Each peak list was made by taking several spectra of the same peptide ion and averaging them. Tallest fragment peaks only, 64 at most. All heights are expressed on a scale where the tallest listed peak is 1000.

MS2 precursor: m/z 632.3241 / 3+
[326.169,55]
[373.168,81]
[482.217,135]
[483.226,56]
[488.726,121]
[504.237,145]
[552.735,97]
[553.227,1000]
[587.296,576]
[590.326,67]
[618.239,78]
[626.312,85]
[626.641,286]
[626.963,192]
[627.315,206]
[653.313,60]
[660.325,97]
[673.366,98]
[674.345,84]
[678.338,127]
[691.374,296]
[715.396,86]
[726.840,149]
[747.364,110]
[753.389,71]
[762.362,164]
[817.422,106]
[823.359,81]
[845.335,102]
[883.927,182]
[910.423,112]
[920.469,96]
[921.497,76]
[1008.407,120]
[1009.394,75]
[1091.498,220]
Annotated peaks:
326.169  int. PVE
373.168  y3-H2O
488.726  y8++
587.296  y5
590.326  b6
626.312  prec-H2O+++
626.641  prec-NH3+++
653.313  y11++
673.366  b7-H2O
674.345  b7-NH3
691.374  b7
715.396  y6
726.840  y12++
762.362  y13++
817.422  b15++
883.927  y16++
1091.498  y9
Best hit: KGSVAFTIDC[Carbamidomethyl]TKPVEDK (prob. 99%)
Elemental formula: C82H135N21O28S
Monoisotopic mass: 1893.9506 Da
Order taken from the database: G2-V4, C10-T11, P13-E15, D16-K17

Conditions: Sampled organism(s): Zea mays. Fragmentation: CID.